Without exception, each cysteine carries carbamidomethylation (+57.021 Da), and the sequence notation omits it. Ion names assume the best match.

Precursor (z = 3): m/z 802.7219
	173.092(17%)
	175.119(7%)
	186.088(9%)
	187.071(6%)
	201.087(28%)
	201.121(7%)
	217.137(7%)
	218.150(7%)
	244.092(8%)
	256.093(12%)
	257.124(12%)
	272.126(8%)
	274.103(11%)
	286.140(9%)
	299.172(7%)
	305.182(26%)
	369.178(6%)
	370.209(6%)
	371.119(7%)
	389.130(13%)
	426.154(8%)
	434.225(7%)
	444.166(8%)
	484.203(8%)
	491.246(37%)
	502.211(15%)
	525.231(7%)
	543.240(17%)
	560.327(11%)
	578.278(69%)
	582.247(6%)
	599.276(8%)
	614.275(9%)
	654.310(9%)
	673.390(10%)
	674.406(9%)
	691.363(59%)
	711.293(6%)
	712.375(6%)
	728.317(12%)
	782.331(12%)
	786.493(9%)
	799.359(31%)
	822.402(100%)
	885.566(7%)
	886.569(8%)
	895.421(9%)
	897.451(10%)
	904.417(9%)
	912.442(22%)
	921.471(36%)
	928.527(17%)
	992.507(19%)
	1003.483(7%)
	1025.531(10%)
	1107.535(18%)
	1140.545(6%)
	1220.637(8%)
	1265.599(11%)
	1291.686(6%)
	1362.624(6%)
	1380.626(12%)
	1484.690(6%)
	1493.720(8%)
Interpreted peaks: y8 at 822.402 | y6 at 578.278 | y7 at 691.363 | y5 at 491.246 | y9 at 921.471 | b9 at 799.359 | b2 at 201.087 | y3 at 305.182 | b10 at 912.442 | y10 at 992.507 | y11 at 1107.535 | b6 at 543.240 | a2 at 173.092 | internal-DGTD at 389.130 | internal-DGT-H2O at 256.093 | y14 at 1380.626 | b8 at 728.317 | internal-ANA at 257.124 | b9-NH3 at 782.331 | internal-DGT at 274.103 | y13 at 1265.599 | b11 at 1025.531 | b7 at 614.275 | b10-NH3 at 895.421 | internal-DVA at 286.140 | internal-AN at 186.088 | internal-AGD at 244.092 | y15 at 1493.720 | b3 at 272.126 | internal-NAI at 299.172 | b6-H2O at 525.231 | y2 at 218.150 | y2-NH3 at 201.121 | y4 at 434.225 | b8-NH3 at 711.293 | internal-ANAI at 370.209 | b12 at 1140.545 | y14-H2O at 1362.624 | b16 at 1484.690 | internal-DA at 187.071
First choice: AEAGDVANAIIDGTDAVMLSGESAK selected as M+1
Assignment confidence: confident
Mods: none; Theoretical neutral mass: 2404.1428 Da; Measured neutral mass: 2405.144 Da (M+1 peak); Residues whose order the peaks leave open: A1-E2, G4-V6, G13-T14, A24-K25

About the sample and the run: enzyme=trypsin. Recorded with HCD fragmentation (instrument: Q Exactive HF).